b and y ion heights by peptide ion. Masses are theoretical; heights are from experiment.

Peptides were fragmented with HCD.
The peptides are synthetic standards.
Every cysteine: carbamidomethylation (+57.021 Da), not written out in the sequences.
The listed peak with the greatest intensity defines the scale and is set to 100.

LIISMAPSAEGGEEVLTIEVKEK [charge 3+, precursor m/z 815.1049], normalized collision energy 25
BEGIN PEAKS
(147.113 3) [y1],
(227.175 29) [b2],
(340.259 6) [b3],
(427.292 4) [b4],
(558.332 2) [b5],
(629.369 4) [b6],
(632.361 4) [y5],
(815.930 100) [y15 2+],
(846.493 3) [y7],
(907.973 60) [y17 2+],
(943.491 26) [y18 2+],
(1009.012 14) [y19 2+],
(1052.528 27) [y20 2+],
(1109.070 22) [y21 2+]
END PEAKS

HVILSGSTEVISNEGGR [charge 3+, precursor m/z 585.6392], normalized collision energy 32
BEGIN PEAKS
(175.119 4) [y1],
(232.140 2) [y2],
(237.135 14) [b2],
(266.627 1) [y5 2+],
(275.671 1) [b5 2+],
(289.162 15) [y3],
(310.143 1) [y6 2+],
(347.698 1) [b7 2+],
(350.219 11) [b3],
(366.685 4) [y7 2+],
(416.220 1) [y8 2+],
(418.204 8) [y4],
(462.743 3) [b9 2+],
(463.303 12) [b4],
(512.277 2) [b10 2+],
(532.247 23) [y5],
(550.335 6) [b5],
(607.356 9) [b6],
(619.279 100) [y6],
(694.388 10) [b7],
(703.350 3) [y14 2+],
(732.363 77) [y7],
(795.436 8) [b8],
(831.432 24) [y8],
(924.479 34) [b9],
(960.474 6) [y9],
(1023.547 15) [b10],
(1061.522 1) [y10],
(1136.631 1) [b11]
END PEAKS

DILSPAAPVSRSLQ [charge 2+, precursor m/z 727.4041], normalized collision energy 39
BEGIN PEAKS
(147.076 12) [y1],
(229.118 88) [b2],
(260.160 2) [y2],
(342.202 27) [b3],
(393.727 8) [y7 2+],
(429.234 9) [b4],
(503.294 4) [y4],
(513.291 4) [y10 2+],
(526.287 1) [b5],
(590.326 10) [y5],
(597.324 1) [b6],
(668.361 1) [b7],
(689.394 6) [y6],
(786.447 100) [y7],
(857.484 29) [y8],
(928.521 22) [y9],
(1025.574 93) [y10],
(1112.606 28) [y11],
(1225.690 5) [y12]
END PEAKS

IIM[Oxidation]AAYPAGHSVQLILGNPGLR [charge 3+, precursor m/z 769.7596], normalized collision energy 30
BEGIN PEAKS
(175.119 13) [y1],
(227.175 32) [b2],
(374.211 29) [b3],
(442.277 18) [y4],
(445.248 8) [b4],
(516.285 19) [b5],
(556.320 7) [y5],
(613.342 52) [y6],
(678.342 5) [b13 2+],
(726.426 56) [y7],
(734.884 5) [b14 2+],
(814.965 100) [y16 2+],
(839.510 33) [y8],
(896.497 48) [y17 2+],
(932.015 22) [y18 2+],
(952.594 21) [y9],
(967.534 34) [y19 2+],
(1041.052 24) [y20 2+],
(1080.652 23) [y10],
(1179.721 15) [y11],
(1266.753 17) [y12],
(1628.923 4) [y16]
END PEAKS

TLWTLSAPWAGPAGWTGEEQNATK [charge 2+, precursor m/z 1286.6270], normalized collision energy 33
BEGIN PEAKS
(147.113 18) [y1],
(215.139 21) [b2],
(401.218 43) [b3],
(876.406 57) [y8],
(977.453 61) [y9],
(1163.533 24) [y10],
(1220.554 37) [y11],
(1388.644 49) [y13],
(1445.666 94) [y14],
(1516.703 51) [y15],
(1799.835 100) [y17]
END PEAKS

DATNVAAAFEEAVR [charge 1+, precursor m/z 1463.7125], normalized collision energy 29
BEGIN PEAKS
(175.119 28) [y1],
(345.224 24) [y3],
(474.267 27) [y4],
(501.230 4) [b5],
(572.267 6) [b6],
(643.305 8) [b7],
(714.342 10) [b8],
(750.378 5) [y6],
(821.415 4) [y7],
(861.410 8) [b9],
(892.452 3) [y8],
(963.489 5) [y9],
(990.453 5) [b10],
(1062.558 4) [y10],
(1119.495 3) [b11],
(1190.532 5) [b12],
(1289.601 5) [b13],
(1348.686 100) [y13]
END PEAKS

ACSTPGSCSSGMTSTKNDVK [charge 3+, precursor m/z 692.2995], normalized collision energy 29
BEGIN PEAKS
(147.113 4) [y1],
(232.075 24) [b2],
(246.181 13) [y2],
(319.107 4) [b3],
(361.208 1) [y3],
(420.155 2) [b4],
(475.251 2) [y4],
(627.803 1) [y12 2+],
(704.394 2) [y6],
(707.819 2) [y13 2+],
(751.335 4) [y14 2+],
(779.845 6) [y15 2+],
(791.426 3) [y7],
(828.372 100) [y16 2+],
(878.896 10) [y17 2+],
(892.473 4) [y8],
(922.412 20) [y18 2+],
(1080.535 2) [y10],
(1167.567 2) [y11],
(1254.599 2) [y12]
END PEAKS

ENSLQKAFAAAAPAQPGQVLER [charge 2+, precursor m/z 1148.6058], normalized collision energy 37
BEGIN PEAKS
(175.119 25) [y1],
(244.093 16) [b2],
(331.125 27) [b3],
(417.246 16) [y3],
(771.400 15) [b7],
(798.447 59) [y7],
(1094.595 100) [y10],
(1165.632 42) [y11],
(1236.670 57) [y12],
(1307.707 47) [y13],
(1378.744 56) [y14],
(1525.812 74) [y15],
(1596.849 61) [y16],
(1724.944 19) [y17]
END PEAKS

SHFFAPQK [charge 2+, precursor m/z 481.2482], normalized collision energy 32
BEGIN PEAKS
(147.113 14) [y1],
(225.098 100) [b2],
(275.171 4) [y2],
(295.640 1) [b5 2+],
(344.166 3) [b6 2+],
(372.167 31) [b3],
(372.224 64) [y3],
(437.732 17) [y7 2+],
(443.261 16) [y4],
(519.235 10) [b4],
(590.272 23) [b5],
(687.325 2) [b6],
(737.398 43) [y6],
(815.383 2) [b7],
(874.457 1) [y7]
END PEAKS